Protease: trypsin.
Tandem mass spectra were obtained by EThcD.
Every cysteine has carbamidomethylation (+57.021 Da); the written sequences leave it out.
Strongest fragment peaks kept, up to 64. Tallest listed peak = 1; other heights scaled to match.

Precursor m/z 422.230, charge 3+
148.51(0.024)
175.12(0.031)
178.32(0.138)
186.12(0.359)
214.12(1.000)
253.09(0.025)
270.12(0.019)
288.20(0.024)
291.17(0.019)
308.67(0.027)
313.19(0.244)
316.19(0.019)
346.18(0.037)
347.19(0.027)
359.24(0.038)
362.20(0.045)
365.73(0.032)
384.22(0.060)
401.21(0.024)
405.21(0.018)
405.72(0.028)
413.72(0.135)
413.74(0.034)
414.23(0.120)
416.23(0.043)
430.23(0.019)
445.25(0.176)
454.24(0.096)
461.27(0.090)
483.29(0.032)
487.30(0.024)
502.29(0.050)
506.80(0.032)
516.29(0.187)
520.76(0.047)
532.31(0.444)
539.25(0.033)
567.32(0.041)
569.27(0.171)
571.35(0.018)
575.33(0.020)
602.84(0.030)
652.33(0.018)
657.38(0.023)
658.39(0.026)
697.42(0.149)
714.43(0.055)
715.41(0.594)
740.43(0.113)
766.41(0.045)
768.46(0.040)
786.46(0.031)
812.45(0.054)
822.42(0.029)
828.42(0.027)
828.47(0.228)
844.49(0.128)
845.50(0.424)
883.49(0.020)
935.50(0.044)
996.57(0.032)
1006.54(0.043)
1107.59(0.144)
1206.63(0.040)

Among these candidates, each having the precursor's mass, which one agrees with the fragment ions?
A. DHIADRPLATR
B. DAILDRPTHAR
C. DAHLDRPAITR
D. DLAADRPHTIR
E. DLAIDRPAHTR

DHIADRPLATR (A). Totals of matched b, y, c and z ions: 17 for A, 5 for B, 11 for C, 5 for D and 6 for E.

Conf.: secure
Interpreted peaks: y1 = 175.12, y7 = 828.47, y9²⁺ = 506.80, y10²⁺ = 575.33, z6 = 697.42, z7 = 812.45, z8 = 883.49, z9 = 996.57, z10²⁺ = 567.32, b2 = 253.09, c2 = 270.12, c4 = 454.24, c5 = 569.27, c7 = 822.42, c8 = 935.50, c9 = 1006.54, c10 = 1107.59, precursor-H2O³⁺ = 416.23
Likely interfering peptide: NVVAVASGK (2+, m/z 422.75): b2 = 214.12, y3 = 291.17, b3 = 313.19, y4 = 362.20, b4 = 384.22, y5 = 461.27, b5 = 483.29, y6 = 532.31